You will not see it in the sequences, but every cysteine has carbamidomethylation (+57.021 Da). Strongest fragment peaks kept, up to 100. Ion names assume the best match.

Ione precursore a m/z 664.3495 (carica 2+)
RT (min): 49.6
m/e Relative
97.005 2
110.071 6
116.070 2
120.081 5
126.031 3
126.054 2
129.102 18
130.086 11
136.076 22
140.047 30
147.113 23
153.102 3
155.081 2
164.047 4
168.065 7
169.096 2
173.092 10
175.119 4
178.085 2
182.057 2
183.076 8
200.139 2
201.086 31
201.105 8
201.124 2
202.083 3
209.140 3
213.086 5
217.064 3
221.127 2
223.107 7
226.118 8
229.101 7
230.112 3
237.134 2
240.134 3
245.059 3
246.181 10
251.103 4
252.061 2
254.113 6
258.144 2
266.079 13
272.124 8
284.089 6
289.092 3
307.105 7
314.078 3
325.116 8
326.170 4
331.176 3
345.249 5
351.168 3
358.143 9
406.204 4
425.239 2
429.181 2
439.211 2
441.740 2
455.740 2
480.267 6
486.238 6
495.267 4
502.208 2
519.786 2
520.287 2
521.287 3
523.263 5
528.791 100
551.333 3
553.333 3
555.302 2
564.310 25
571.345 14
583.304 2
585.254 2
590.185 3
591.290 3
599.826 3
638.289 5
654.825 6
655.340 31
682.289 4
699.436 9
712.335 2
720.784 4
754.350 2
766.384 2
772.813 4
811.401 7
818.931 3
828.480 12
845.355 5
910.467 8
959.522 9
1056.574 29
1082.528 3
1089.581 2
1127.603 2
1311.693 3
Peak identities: 528.791: y9++; 201.086: b2; 655.340: precursor-H2O++; 1056.574: y9; 564.310: y10++; 147.113: y1; 129.102: y1-H2O; 571.345: y5; 828.480: y7; 130.086: y1-NH3; 173.092: a2; 246.181: y2; 959.522: y8; 699.436: y6; 358.143: int(PME); 183.076: b2-H2O; 201.105: int(PM-CO); 272.124: b3; 229.101: int(PM); 480.267: y8++; 486.238: int(PMEK); 254.113: b3-H2O; 345.249: y3; 326.170: int(PEV); 240.134: int(AAP); 351.168: b4-H2O; 599.826: y11++; 553.333: y5-H2O; 1082.528: b10; 591.290: b11++; 169.096: int(AP); 1127.603: y10; 429.181: int(APME); 520.287: y9-H2O++ isotope; 519.786: y9-H2O++; 555.302: y10-H2O++; 425.239: int(PEVV); 712.335: int(PMEKPE); 258.144: int(EK)
Proposed peptide: EAAPMEKPEVVK, secure, 99%
PTMs: none
Calculated mass: 1326.6853 Da
Precursor mass error: -0.7 ppm
Matched intensity: 61%
Neutral mass: 1326.684 Da
Order taken from the database: P8-E9

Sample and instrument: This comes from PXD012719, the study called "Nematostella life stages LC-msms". Source species: Nematostella vectensis. Digest: trypsin. MS2 spectra: HCD, acquired on Q Exactive.